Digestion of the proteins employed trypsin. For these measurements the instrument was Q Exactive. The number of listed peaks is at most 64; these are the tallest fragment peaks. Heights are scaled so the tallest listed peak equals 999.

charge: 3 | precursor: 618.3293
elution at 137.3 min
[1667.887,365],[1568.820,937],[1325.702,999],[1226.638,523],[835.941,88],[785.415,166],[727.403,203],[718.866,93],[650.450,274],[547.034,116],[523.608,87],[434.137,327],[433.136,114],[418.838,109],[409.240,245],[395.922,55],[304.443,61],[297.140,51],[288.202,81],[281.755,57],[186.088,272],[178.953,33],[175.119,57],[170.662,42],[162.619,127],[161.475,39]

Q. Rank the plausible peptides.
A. ANVDKVFFDLMREIR
Confidence in the match: 0.99

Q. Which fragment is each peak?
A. y10 = 1325.702 | y12 = 1568.820 | y9 = 1226.638 | y13 = 1667.887 | b2 = 186.088 | y6++ = 409.240 | y11++ = 727.403 | b12++ = 718.866 | y2 = 288.202 | y1 = 175.119

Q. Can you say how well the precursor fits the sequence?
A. m/z (calc) = 618.3295; error = -0.3 ppm.

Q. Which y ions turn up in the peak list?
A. y1, y2, y6, y9, y10, y11, y12 and y13.